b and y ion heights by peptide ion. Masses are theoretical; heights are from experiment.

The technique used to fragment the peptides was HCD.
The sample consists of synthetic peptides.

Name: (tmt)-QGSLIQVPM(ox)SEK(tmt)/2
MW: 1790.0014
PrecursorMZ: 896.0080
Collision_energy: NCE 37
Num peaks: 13
358.2288 33 b1+
376.2757 36 y1+
415.2502 13 b2+
502.2823 46 b3+
505.3183 17 y2+
592.3503 21 y3+
615.3663 63 b4+
728.4504 60 b5+
836.4385 21 y5+
856.5090 100 b6+
935.5070 3 y6+
955.5774 51 b7+
1063.5656 1 y7+

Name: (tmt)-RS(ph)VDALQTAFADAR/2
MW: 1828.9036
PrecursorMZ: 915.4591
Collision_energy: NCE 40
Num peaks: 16
175.1190 24 y1+
246.1561 100 y2+
361.1830 2 y3+
386.2713 14 b1+
432.2201 1 y4+
540.2761 1 b7++
579.2885 2 y5+
650.3256 2 y6+
751.3734 2 y7+
767.3651 1 b4+
879.4319 2 y8+
992.5160 1 y9+
1063.5531 10 y10+
1178.5801 2 y11+
1277.6484 3 y12+
1469.7351 2 b11+

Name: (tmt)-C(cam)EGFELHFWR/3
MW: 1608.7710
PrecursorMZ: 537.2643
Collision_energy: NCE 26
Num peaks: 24
175.1190 12 y1+
323.1664 75 y4++
361.1983 20 y2+
379.7085 51 y5++
390.2009 4 b1+
444.2298 7 y6++
508.2667 88 y3+
517.7640 4 y7++
519.2435 12 b2+
546.2747 8 y8++
551.7631 36 b7++
576.2649 45 b3+
610.7960 2 y9++
625.2973 9 b8++
645.3256 82 y4+
718.3370 5 b9++
723.3333 40 b4+
758.4097 27 y5+
852.3759 100 b5+
887.4523 14 y6+
965.4600 58 b6+
1034.5206 1 y7+
1091.5421 2 y8+
1220.5847 1 y9+

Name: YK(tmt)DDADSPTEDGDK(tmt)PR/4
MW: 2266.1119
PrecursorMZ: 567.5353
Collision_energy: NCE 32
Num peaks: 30
175.1190 5 y1+
261.1679 4 b2++
272.1717 4 y2+
315.2184 20 y3++
318.6814 10 b3++
376.1948 15 b4++
401.2426 23 y5++
411.7134 5 b5++
415.2209 28 y9+++
444.2315 7 y10+++
458.7561 7 y6++
469.2269 9 b6++
512.7429 3 b7++
521.3285 25 b2+
523.2774 9 y7++
573.8013 27 y8++
622.3276 100 y9++
629.4296 8 y3+
636.3555 12 b3+
665.8436 55 y10++
702.0235 8 y15+++
723.3571 59 y11++
751.3824 10 b4+
758.8757 17 y12++
801.4780 2 y5+
816.3892 4 y13++
822.4195 7 b5+
873.9026 4 y14++
937.4465 8 b6+
1024.4785 5 b7+

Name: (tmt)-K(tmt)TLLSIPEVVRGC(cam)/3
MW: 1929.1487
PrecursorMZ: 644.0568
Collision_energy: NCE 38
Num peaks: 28
179.0485 5 y1+
236.0699 7 y2+
294.2177 8 b1++
344.7415 23 b2++
392.1711 4 y3+
401.2836 52 b3++
408.7053 18 y7++
457.8256 47 b4++
491.2395 5 y4+
501.3416 100 b5++
557.8837 26 b6++
587.4281 3 b1+
590.3079 16 y5+
670.9313 11 b8++
688.4758 2 b2+
719.3505 9 y6+
720.4655 2 b9++
769.9998 1 b10++
801.5599 3 b3+
816.4033 53 y7+
914.6439 3 b4+
929.4873 4 y8+
1001.6760 7 b5+
1016.5193 10 y9+
1114.7600 2 b6+
1129.6034 5 y10+
1242.6875 1 y11+
1343.7351 2 y12+

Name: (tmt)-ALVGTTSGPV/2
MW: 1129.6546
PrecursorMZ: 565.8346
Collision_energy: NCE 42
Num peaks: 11
118.0863 2 y1+
215.1390 100 y2+
272.1605 13 y3+
301.2073 30 b1+
414.2914 55 b2+
513.3598 40 b3+
570.3813 32 b4+
671.4290 22 b5+
772.4766 9 b6+
859.5087 11 b7+
916.5301 7 b8+

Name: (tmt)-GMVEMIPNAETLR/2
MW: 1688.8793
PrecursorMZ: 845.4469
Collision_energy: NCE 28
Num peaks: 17
175.1190 29 y1+
287.1917 12 b1+
389.2507 25 y3+
418.2321 30 b2+
517.3006 27 b3+
589.3304 6 y5+
646.3431 33 b4+
777.3837 45 b5+
800.4261 74 y7+
890.4677 100 b6+
913.5101 19 y8+
1044.5507 28 y9+
1173.5933 30 y10+
1272.6616 16 y11+
1301.6431 10 b10+
1403.7021 8 y12+
1515.7749 9 b12+

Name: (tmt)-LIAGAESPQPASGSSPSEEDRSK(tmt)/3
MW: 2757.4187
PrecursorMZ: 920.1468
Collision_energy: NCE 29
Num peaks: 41
310.2081 56 y3++
343.2543 64 b1+
367.7216 8 y4++
376.2757 11 y1+
432.2429 11 y5++
456.3383 51 b2+
463.3078 10 y2+
527.3754 38 b3+
584.3969 24 b4+
588.8065 18 y8++
619.4089 20 y3+
632.3226 8 y9++
655.4340 34 b5+
675.8386 4 y10++
704.3493 12 y11++
734.4358 7 y4+
747.8653 17 y12++
783.3839 2 y13++
784.4766 71 b6+
831.9103 100 y14++
863.4784 4 y5+
871.5087 96 b7+
944.4659 50 y16++
987.9819 32 y17++
992.5210 2 y6+
1052.5032 11 y18++
1079.5530 4 y7+
1088.0217 6 y19++
1096.6200 71 b9+
1116.5325 31 y20++
1148.5664 5 b21++
1152.0510 35 y21++
1176.6058 29 y8+
1208.5931 27 y22++
1263.6378 11 y9+
1350.6698 7 y10+
1407.6913 21 y11+
1494.7234 20 y12+
1565.7605 9 y13+
1662.8132 44 y14+
1887.9246 4 y16+

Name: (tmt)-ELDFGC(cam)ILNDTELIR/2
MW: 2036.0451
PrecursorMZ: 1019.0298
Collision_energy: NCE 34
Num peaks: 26
175.1190 51 y1+
288.2030 6 y2+
359.2128 52 b1+
401.2871 21 y3+
472.2969 22 b2+
487.2693 5 y8++
530.3297 5 y4+
587.3238 100 b3+
631.3774 70 y5+
734.3922 14 b4+
746.4043 6 y6+
791.4137 9 b5+
860.4472 11 y7+
951.4443 17 b6+
973.5313 19 y8+
1064.5284 14 b7+
1086.6154 5 y9+
1177.6124 10 b8+
1246.6460 4 y10+
1291.6554 3 b9+
1303.6675 9 y11+
1406.6824 10 b10+
1450.7358 17 y12+
1565.7628 4 y13+
1636.7726 2 b12+
1678.8469 2 y14+

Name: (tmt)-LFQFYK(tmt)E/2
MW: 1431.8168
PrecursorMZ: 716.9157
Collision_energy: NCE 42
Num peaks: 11
343.2543 100 b1+
490.3227 55 b2+
505.3183 40 y2+
618.3813 72 b3+
643.3891 5 b6++
668.3817 38 y3+
765.4497 32 b4+
815.4501 32 y4+
928.5130 15 b5+
943.5087 14 y5+
1090.5770 16 y6+